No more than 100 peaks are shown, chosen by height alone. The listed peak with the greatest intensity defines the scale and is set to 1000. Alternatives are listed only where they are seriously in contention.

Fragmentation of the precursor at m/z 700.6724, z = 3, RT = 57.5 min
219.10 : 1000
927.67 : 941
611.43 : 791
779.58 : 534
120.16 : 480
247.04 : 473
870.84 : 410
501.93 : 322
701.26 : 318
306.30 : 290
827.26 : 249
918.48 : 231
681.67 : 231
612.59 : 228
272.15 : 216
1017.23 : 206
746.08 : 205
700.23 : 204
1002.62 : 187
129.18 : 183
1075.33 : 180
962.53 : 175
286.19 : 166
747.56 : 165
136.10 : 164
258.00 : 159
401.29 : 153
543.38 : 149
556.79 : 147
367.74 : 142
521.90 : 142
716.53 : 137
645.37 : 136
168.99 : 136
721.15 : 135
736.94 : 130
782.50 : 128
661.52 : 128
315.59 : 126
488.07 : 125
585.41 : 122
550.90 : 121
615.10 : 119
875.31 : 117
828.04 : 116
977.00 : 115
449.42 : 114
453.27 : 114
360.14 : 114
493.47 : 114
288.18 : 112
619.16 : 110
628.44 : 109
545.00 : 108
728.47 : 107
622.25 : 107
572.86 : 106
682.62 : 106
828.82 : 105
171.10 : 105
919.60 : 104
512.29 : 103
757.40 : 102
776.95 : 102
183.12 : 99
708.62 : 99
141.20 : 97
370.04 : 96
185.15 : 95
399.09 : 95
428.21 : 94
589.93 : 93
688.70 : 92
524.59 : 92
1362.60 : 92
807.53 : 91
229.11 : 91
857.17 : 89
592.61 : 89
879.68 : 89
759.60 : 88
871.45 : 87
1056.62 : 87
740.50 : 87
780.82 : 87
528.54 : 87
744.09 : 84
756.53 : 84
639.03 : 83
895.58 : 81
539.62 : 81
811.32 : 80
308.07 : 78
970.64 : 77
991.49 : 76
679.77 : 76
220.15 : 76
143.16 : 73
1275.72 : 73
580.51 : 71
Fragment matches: y2 = 272.15, y3 = 401.29, y5 = 611.43, y7 = 779.58, y11 = 1275.72, y12 = 1362.60, y14²⁺ = 746.08, y16²⁺ = 870.84, y17²⁺ = 927.67, y18²⁺ = 977.00, b2 = 247.04, b3 = 360.14, b9 = 962.53, b12²⁺ = 661.52, y9-H2O = 991.49, b2-H2O = 229.11, b8-H2O = 807.53, a2 = 219.10, immonium F = 120.16, immonium Y = 136.10, y5+i = 612.59
Possible sequences: {"FVLSYGASHEDDPAPIEPR": "99%"}
Modifications: none; Precursor mass error: -0.3 ppm; Explained intensity: 40%; Backbone bonds with an ion: 11 of 18; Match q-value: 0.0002; Stretches of unproven order: S4-Y5, G6-A7, E10-D12, P13-A14, P15-I16, P18-R19

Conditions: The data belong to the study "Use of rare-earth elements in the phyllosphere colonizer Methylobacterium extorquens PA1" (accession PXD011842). The analysed material came from Methylorubrum extorquens PA1. The sample: strain: PA1; material: bacterial cells. Digestion of the proteins employed trypsin. Instrument and fragmentation method: Orbitrap Fusion, HCD. Expect fragment mass errors of up to 0.5 m/z.